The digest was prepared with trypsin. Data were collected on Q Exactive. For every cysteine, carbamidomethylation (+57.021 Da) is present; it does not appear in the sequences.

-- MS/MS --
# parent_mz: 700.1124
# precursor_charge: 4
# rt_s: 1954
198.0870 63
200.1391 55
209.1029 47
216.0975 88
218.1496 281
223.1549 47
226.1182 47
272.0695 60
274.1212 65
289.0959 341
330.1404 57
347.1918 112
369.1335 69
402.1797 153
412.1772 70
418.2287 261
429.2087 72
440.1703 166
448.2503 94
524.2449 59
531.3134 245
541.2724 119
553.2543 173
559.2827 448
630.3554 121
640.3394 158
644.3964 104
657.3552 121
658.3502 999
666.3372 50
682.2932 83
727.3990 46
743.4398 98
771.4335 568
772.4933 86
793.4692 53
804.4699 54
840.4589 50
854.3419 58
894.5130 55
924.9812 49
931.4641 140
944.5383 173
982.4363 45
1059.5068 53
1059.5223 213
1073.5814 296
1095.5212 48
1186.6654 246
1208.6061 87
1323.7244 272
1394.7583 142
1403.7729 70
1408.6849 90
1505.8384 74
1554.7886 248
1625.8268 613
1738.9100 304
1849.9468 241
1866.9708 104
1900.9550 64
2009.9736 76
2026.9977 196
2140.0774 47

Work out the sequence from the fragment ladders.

Precursor m/z = 700.1124, charge = 4+, neutral mass = 2796.420 Da.

y ladder from the C-terminus, baseline water + proton = 19.018:
y2 218.1496: +199.1318 = a gap consistent with A + K
y3 347.1918: +129.0422 = E
y4 418.2287: +71.0369 = A
y5 531.3134: +113.0847 = L/I
y6 644.3964: +113.0830 = L/I
y7 772.4933: +128.0969 = K
y9 944.5383: +172.0450 = a gap consistent with D + G
y10 1073.5814: +129.0431 = E
y11 1186.6654: +113.0840 = L/I
y12 1323.7244: +137.0590 = H
y13 1394.7583: +71.0339 = A
y14 1554.7886: +160.0303 = C(+57.02)
y15 1625.8268: +71.0382 = A
y16 1738.9100: +113.0832 = L/I
y17 1866.9708: +128.0608 = Q
y18 2026.9977: +160.0269 = C(+57.02)
y19 2140.0774: +113.0797 = L/I
Remaining mass between the last y ion and MH+: 657.35 = an unread stretch

b ions in order from the N-terminus, measured from a proton (1.007):
b? 559.2827: +558.2754 = an unread stretch
b? 658.3502: +99.0675 = V
b? 771.4335: +113.0833 = L/I
b? 931.4641: +160.0306 = C(+57.02)
b? 1059.5223: +128.0582 = Q

From these steps alone: [558.2754]VLCQLACAHLE[172.0450]KLLAE[199.1318]. I and L are not distinguished.

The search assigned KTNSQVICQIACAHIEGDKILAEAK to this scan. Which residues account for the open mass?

558.2754 = KTNSQ (calculated 558.276)
172.0450 = GD (calculated 172.048)
199.1318 = AK (calculated 199.132)
Total: 2796.426 Da calculated, 2796.420 Da from the precursor.

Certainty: near certain, 99%
Fragment matches: {"218.1496": "y2", "347.1918": "y3", "418.2287": "y4", "531.3134": "y5", "644.3964": "y6", "772.4933": "y7", "944.5383": "y9", "1073.5814": "y10", "1186.6654": "y11", "1323.7244": "y12", "1394.7583": "y13", "1554.7886": "y14", "1625.8268": "y15", "1738.9100": "y16", "1866.9708": "y17", "2026.9977": "y18", "2140.0774": "y19", "559.2827": "b5", "658.3502": "b6", "771.4335": "b7", "931.4641": "b8", "1059.5223": "b9", "200.1391": "y2-H2O", "1849.9468": "y17-NH3", "924.9812": "y17-H2O(2+)", "2009.9736": "y18-NH3", "541.2724": "b5-H2O", "640.3394": "b6-H2O", "630.3554": "a6", "743.4398": "a7", "198.0870": "int. TN-H2O", "209.1029": "int. AH", "216.0975": "int. TN", "274.1212": "int. IC", "289.0959": "int. CQ", "330.1404": "int. NSQ", "369.1335": "int. CAH", "402.1797": "int. ICQ", "429.2087": "int. NSQV", "440.1703": "int. ACAH"}